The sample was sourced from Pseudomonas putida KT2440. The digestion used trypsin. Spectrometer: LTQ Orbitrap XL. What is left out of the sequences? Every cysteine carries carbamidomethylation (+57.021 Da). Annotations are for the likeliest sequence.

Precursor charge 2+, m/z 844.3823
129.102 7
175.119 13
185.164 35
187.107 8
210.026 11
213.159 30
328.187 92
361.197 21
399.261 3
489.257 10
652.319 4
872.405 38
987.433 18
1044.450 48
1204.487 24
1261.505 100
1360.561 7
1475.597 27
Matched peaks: 175.119 -> y1 +R, 361.197 -> y2 +W, 489.257 -> y3 +Q, 652.319 -> y4 +Y, 872.405 -> y6 +GY, 987.433 -> y7 +N(deam), 1044.450 -> y8 +G, 1204.487 -> y9 +C, 1261.505 -> y10 +G, 1360.561 -> y11 +V, 1475.597 -> y12 +D, 213.159 -> b2 +VL, 328.187 -> b3 +D, 185.164 -> a2
Peptide call: VLDVGCGN(deam)GYYQWR (prob. 0.99)
Modifications: deamidation on N8 | Molecular formula: C75H106N20O23S | Error: +2.4 ppm | Intensity explained: 94% | Cleavages seen: 11 of 13 | From protein: tRNA U34 carboxymethyltransferase (cmoB, Q88MX8) | Taxon: Pseudomonas putida | Observed mass: 1686.750 Da | Residues the ladder does not order: V1-L2, G9-Y10